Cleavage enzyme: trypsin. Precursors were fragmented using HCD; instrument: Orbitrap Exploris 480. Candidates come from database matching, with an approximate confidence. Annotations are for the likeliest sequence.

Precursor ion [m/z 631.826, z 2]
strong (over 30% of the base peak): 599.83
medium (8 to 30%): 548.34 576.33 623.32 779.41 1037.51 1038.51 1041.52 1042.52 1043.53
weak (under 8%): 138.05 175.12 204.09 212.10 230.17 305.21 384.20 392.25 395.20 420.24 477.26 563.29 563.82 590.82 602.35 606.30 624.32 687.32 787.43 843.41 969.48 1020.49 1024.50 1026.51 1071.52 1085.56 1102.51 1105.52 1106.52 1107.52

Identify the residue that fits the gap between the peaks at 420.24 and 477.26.
Gap 57.02: glycine (G), residue mass 57.02.

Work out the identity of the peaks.
175.12 y1; 687.32 y7; 843.41 y9; 420.24 b1; 477.26 b2; 576.33 b3; 787.43 b6; 623.32 y7-CH4SO; 779.41 y9-CH4SO; 392.25 a1; 548.34 a3; 599.83 precursor-CH4SO^2; 212.10 int PGG; 305.21 whole tag

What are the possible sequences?
(tmtpro)-DGVPGGPGM(ox)R, probability 98%

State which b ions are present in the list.
b1, b2, b3 and b6.

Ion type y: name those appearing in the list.
y1, y7 and y9.

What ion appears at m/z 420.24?
mz=420.24; ion=b1; description=the first residue (D), charge 1+

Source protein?
Collagen alpha-1(III) chain (COL3A1, P02461), residues 527 to 536.